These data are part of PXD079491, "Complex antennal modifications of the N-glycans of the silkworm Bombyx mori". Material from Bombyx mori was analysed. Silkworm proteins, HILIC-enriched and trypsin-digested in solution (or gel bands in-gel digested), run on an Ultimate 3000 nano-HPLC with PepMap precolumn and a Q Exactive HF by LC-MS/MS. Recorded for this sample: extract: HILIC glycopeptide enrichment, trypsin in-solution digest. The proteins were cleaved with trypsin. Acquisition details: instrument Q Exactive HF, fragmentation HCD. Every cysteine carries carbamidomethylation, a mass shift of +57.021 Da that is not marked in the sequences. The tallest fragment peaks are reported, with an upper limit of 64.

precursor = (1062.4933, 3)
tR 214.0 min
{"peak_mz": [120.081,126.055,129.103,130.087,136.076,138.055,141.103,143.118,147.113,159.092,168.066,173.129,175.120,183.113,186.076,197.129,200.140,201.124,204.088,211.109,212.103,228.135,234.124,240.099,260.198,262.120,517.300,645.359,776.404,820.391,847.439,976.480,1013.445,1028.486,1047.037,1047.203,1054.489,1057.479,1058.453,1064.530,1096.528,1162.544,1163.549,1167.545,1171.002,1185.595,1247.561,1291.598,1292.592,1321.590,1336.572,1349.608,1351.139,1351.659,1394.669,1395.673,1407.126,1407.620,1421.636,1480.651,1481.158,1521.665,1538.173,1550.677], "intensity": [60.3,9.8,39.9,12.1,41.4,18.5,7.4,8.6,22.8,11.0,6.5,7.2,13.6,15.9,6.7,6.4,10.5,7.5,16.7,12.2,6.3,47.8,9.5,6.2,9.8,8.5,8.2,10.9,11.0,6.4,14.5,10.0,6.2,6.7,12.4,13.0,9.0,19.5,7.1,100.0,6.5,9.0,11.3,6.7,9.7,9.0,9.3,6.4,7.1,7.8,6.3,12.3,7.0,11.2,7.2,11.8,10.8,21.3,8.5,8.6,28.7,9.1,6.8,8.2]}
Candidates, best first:
1) INFDGFCNIASHFLEEEDAEAMQQELK | very likely
Elemental formula: C138H205N35O48S2 | Calculated monoisotopic mass: 3184.4118 Da | Mass error: +14.5 ppm | Cleavages seen: 10 of 26 | Source protein: Troponin C 25D (732982, Q1HPU3) | Species: Bombyx mori
Identified fragments:
120.081 immonium F
129.103 y1-H2O
130.087 y1-NH3
147.113 y1
200.140 a2
211.109 b2-NH3
228.135 b2
260.198 y2
517.300 y4
645.359 y5
776.404 y6
847.439 y7
976.480 y8
1162.544 y10
1163.549 y10 isotope
1291.598 y11
1292.592 y11 isotope